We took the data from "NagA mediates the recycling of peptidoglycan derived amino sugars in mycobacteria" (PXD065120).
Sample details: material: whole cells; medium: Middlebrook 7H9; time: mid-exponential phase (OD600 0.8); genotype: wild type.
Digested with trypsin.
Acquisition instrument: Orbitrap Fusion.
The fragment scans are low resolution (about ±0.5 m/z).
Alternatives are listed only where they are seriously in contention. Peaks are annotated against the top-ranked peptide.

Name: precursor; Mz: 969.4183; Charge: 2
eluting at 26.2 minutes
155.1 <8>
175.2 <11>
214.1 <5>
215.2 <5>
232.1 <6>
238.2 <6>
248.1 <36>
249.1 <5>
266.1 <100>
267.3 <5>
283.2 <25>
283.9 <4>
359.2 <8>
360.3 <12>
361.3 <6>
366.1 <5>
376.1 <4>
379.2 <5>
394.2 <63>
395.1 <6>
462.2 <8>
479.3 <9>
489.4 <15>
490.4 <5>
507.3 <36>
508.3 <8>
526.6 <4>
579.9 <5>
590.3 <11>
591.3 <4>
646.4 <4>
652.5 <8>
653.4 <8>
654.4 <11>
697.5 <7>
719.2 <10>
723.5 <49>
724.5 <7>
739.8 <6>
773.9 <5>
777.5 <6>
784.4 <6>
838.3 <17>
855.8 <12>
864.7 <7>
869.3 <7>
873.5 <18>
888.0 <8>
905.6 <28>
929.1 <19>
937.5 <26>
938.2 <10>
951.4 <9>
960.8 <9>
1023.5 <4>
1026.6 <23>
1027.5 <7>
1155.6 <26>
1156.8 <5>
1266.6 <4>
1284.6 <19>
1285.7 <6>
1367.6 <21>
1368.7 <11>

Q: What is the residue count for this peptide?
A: A total of 17 residues.

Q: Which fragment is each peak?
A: 175.2 (y1); 232.1 (y2); 360.3 (y3); 652.5 (y5); 723.5 (y6); 838.3 (y7); 1026.6 (y9); 1155.6 (y10); 1284.6 (y11); 905.6 (y15++); 266.1 (b3); 394.2 (b4); 507.3 (b5); 654.4 (b6); 214.1 (y2-H2O); 1266.6 (y11-H2O); 248.1 (b3-H2O); 376.1 (b4-H2O); 238.2 (a3); 366.1 (a4); 479.3 (a5); 489.4 (y4 or b5-H2O); 960.8 (p-H2O++); 395.1 (b4 iso1); 508.3 (b5 iso1); 724.5 (y6 iso1); 1027.5 (y9 iso1); 1156.8 (y10 iso1); 1285.7 (y11 iso1)

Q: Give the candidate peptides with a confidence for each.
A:
1. GAHQLM[+15.9949]EESTDAYEQGR, probability 99%